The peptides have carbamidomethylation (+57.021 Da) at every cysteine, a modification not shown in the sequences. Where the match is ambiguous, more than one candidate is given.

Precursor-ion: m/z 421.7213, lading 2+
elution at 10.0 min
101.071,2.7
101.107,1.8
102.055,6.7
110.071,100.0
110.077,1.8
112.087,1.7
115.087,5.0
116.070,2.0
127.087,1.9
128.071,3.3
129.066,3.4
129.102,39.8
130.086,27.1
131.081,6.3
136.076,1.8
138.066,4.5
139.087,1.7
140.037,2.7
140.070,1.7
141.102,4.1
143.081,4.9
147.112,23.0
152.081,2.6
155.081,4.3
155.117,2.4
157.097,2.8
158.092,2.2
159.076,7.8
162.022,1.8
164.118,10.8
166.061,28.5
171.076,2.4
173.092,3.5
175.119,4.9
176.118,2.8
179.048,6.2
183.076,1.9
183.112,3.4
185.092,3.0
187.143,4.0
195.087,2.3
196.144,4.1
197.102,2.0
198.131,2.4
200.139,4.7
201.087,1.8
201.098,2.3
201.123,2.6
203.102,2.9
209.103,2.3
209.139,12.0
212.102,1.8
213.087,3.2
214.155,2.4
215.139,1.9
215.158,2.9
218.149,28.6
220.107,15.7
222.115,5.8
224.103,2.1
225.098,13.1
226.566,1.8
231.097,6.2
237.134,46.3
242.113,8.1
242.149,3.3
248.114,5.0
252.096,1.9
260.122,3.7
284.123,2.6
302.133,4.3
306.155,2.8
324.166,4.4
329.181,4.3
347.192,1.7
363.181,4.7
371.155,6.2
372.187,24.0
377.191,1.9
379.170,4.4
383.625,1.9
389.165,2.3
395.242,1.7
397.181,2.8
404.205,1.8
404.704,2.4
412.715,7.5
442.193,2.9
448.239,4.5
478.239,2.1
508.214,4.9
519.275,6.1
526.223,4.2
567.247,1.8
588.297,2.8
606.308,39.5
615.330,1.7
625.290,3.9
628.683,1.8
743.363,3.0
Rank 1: VHSATEAK
Probability: 0.99
Other contenders: none
Calculated mass: 841.4294 Da
Share of listed intensity explained: 69%
Residues the ladder does not order: none
What each peak is:
* 101.107 = immonium K
* 102.055 = immonium E
* 110.071 = immonium H
* 129.102 = y1-H2O
* 130.086 = y1-NH3
* 131.081 = int SA-CO
* 147.112 = y1
* 155.081 = int AT-H2O
* 159.076 = int SA
* 173.092 = int AT
* 183.076 = int EA-H2O
* 197.102 = int HS-CO
* 200.139 = y2-H2O
* 201.087 = int EA
* 201.123 = y2-NH3
* 203.102 = int TE-CO
* 209.139 = a2
* 213.087 = int TE-H2O
* 218.149 = y2
* 225.098 = int HS
* 231.097 = int TE
* 237.134 = b2
* 242.113 = int SAT-H2O
* 260.122 = int SAT
* 284.123 = int ATE-H2O
* 302.133 = int ATE
* 306.155 = b3-H2O
* 324.166 = b3
* 329.181 = y3-H2O
* 347.192 = y3
* 363.181 = y7-H2O++
* 372.187 = y7++
* 377.191 = b4-H2O
* 389.165 = int SATE
* 397.181 = int HSAT
* 412.715 = parent-H2O++
* 448.239 = y4
* 478.239 = b5-H2O
* 519.275 = y5
* 588.297 = y6-H2O
* 606.308 = y6
* 625.290 = b6
* 743.363 = y7

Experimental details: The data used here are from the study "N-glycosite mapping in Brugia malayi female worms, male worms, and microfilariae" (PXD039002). Derived from Brugia malayi. Conditions of this sample: material: microfilariae; time: microfilariae; treatment: PNGase F deglycosylation in 18O water; extract: total tryptic peptides (no enrichment). Digest: trypsin. Instrument used: Q Exactive. Fragmentation used: HCD.